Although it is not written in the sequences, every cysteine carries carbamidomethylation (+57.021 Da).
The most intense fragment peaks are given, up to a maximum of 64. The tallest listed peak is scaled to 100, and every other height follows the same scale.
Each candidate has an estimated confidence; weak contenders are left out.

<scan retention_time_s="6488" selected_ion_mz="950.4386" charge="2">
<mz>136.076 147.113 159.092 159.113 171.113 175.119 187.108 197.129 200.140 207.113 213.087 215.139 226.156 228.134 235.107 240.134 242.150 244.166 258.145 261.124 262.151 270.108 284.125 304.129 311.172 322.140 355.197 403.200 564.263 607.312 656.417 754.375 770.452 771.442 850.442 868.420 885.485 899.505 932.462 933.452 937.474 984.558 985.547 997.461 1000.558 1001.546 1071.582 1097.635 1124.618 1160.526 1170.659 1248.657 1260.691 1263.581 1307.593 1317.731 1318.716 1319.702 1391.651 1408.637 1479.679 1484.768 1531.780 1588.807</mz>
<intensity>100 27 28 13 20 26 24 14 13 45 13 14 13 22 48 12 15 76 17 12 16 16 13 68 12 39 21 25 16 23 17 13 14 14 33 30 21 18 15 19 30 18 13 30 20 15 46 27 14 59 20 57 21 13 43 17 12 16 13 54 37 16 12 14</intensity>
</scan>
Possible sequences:
- AYSVATFYENFSFEPK, probability 0.90
PTMs: none | Precursor error: -5.3 ppm | Bonds covered: 12 of 15 | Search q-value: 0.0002 | Neutral mass: 1898.863 Da | Order not shown by the fragments: A1-Y2, S12-E14
Annotation: y(1) 147.113 | y(2) 244.166 | y(5) 607.312 | y(6) 754.375 | y(7) 868.420 | y(8) 997.461 | y(9) 1160.526 | y(10) 1307.593 | y(11) 1408.637 | y(12) 1479.679 | b(2) 235.107 | b(3) 322.140 | y(2)-H2O 226.156 | y(3)-H2O 355.197 | b(3)-H2O 304.129 | b(4)-H2O 403.200 | a(2) 207.113 | internal SV-CO 159.113 | internal VA 171.113 | internal SV 187.108 | internal SVA-H2O 240.134 | internal SVA 258.145 | Imm-Y 136.076

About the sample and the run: Peptides were generated by digestion with trypsin.